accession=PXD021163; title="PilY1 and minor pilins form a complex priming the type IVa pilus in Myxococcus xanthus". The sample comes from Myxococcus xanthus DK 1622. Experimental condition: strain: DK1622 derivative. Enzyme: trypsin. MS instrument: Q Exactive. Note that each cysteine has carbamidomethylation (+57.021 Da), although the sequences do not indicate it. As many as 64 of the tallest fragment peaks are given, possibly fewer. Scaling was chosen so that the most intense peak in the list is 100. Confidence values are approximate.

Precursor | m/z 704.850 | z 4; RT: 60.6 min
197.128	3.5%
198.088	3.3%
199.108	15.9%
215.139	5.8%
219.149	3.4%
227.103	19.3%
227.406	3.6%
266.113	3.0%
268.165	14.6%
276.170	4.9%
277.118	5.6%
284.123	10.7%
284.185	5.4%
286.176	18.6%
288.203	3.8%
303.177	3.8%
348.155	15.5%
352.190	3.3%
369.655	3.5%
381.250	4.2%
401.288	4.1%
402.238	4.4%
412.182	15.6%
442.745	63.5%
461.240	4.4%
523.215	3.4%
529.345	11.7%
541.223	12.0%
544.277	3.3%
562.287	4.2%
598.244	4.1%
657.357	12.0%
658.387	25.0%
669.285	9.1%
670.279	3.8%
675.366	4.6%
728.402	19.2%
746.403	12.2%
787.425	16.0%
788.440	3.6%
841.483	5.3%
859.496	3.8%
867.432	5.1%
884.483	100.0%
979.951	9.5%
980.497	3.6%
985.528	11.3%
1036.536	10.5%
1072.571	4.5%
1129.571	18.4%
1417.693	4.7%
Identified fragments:
ion	m/z
y2 +LR	288.203
y3 +L	401.288
y4 +Q	529.345
y5 +E	658.387
y6 +E	787.425
y7 +P	884.483
y7(2+)	442.745
y8 +T	985.528
y9 +S	1072.571
y10 +G	1129.571
y13 +GAC	1417.693
b3 +ALT	286.176
b6 +LFE	675.366
b7 +A	746.403
b8 +L	859.496
b3-H2O	268.165
b4-H2O	381.250
b6-H2O	657.357
b7-H2O	728.402
b8-H2O	841.483
internal LT-H2O	197.128
internal TP	199.108
internal LT	215.139
internal PE	227.103
internal PEG-H2O	266.113
internal FE	277.118
internal PEG	284.123
internal FEA	348.155
internal PEGQ	412.182
internal LFEA	461.240
internal PEGQE	541.223
internal PEGQEG	598.244
Best candidate: ALTLFEALPEGQEGACGSTPEEQLLR
Confidence: 99%
Modifications: only the fixed ones
Matched intensity: 84%
Backbone bonds with an ion: 14 of 25
Source protein: TonB-dependent receptor (MXAN_1450, Q1DCB6)
Order not shown by the fragments: A1-T3, L4-E6, P9-E13, G14-C16, L25-R26